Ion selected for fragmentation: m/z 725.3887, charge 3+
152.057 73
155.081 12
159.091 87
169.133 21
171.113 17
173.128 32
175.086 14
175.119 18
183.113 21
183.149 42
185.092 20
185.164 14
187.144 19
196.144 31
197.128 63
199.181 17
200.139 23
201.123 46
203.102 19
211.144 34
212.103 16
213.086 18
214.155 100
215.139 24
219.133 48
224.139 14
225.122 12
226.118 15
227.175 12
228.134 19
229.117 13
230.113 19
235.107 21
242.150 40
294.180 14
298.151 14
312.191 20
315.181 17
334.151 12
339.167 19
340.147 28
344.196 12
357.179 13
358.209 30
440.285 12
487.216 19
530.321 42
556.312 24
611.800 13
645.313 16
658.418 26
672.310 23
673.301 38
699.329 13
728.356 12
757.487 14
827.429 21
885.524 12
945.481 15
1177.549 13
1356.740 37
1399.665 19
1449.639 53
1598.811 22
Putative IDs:
* QIDFWKPDSATQVKPLTTV	highly likely, 90%
Calculated monoisotopic mass: 2173.1419 Da | Precursor mass error: +1.1 ppm | Protein: Carboxypeptidase B (Cpb1, B2RS76) | Protein positions: 47-65 | Organism: Mus musculus | Termini: one end was not made by the enzyme | Order taken from the database: Q1-I2, F4-K6, P7-T11, P15-T17, T18-V19
Fragment ions: 159.091 (W immonium), 183.149 (int PL-CO), 185.092 (int PD-CO), 187.144 (int LT-CO), 197.128 (int LT-H2O), 200.139 (int QV-CO), 201.123 (y2-H2O), 203.102 (int TT), 211.144 (int PL), 212.103 (int TQ-H2O), 213.086 (int PD), 214.155 (a2), 215.139 (int LT), 219.133 (y2), 224.139 (b2-H2O), 225.122 (b2-NH3), 228.134 (int QV), 229.117 (int ID), 230.113 (int TQ), 242.150 (b2), 294.180 (int PLT-H2O), 312.191 (int PLT), 315.181 (int WK), 339.167 (b3-H2O), 340.147 (b3-NH3), 357.179 (b3), 440.285 (int KPLT), 487.216 (b4-NH3), 530.321 (y5), 645.313 (b11++), 658.418 (y6), 672.310 (b5-H2O), 673.301 (b5-NH3), 757.487 (y7), 885.524 (y8), 1356.740 (y13), 1399.665 (b12-H2O)

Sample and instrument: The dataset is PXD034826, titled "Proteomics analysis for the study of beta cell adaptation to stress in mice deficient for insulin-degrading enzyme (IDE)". Taxonomy: Mus musculus. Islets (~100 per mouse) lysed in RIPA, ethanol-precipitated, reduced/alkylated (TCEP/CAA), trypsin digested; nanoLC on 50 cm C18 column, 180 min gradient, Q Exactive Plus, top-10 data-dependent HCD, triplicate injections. Sample details: strain: NOD; material: pancreatic islets. The digesting enzyme was trypsin. The peak lists were processed by MaxQuant, which moves fragments of known charge to their 1+ m/z.